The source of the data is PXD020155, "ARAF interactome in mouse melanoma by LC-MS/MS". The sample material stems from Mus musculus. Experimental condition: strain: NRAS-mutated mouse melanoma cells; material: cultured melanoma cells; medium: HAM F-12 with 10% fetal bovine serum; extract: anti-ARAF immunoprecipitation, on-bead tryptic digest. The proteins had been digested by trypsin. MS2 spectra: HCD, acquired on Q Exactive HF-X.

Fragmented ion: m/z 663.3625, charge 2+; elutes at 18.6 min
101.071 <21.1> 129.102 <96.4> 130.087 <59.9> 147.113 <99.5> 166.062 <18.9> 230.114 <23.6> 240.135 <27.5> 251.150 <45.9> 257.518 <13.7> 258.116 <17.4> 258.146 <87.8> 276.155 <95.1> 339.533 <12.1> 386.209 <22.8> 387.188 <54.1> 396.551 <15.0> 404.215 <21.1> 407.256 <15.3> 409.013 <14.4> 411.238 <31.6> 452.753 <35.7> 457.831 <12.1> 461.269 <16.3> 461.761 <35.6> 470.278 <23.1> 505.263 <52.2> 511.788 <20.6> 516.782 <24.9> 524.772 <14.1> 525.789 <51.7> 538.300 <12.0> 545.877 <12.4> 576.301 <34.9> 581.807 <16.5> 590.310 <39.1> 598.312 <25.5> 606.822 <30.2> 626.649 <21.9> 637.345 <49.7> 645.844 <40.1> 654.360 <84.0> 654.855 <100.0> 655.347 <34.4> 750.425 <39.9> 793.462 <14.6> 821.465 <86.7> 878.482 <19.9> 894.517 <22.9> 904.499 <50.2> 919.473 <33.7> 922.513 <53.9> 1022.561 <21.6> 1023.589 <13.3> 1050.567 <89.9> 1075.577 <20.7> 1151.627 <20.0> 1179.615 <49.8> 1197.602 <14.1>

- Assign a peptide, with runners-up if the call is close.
  LHRTELATQEK
Estimated probability: 0.99

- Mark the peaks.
  101.07 (imm Q); 129.10 (y1-H2O); 130.09 (y1-NH3); 147.11 (y1); 230.11 (int(TQ)); 251.15 (b2); 258.15 (y2-H2O); 276.16 (y2); 386.21 (y3-H2O); 387.19 (y3-NH3); 404.22 (y3); 407.26 (b3); 411.24 (b7^2); 452.75 (b8-H2O^2); 461.76 (b8^2); 505.26 (y4); 516.78 (b9-H2O^2); 525.79 (b9^2); 538.30 (y9^2); 576.30 (y5); 590.31 (b10^2); 598.31 (y10-NH3^2); 606.82 (y10^2); 637.35 (b5); 654.36 (parent-H2O^2); 654.86 (parent-NH3^2); 750.43 (b6); 821.47 (b7); 894.52 (a8); 904.50 (b8-H2O); 919.47 (y8); 922.51 (b8); 1050.57 (b9); 1075.58 (y9); 1151.63 (a10); 1179.62 (b10)

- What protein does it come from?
  Plectin (Plec, Q9QXS1), residues 2562 to 2572.

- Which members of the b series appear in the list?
  b2, b3, b5, b6, b7, b8, b9 and b10.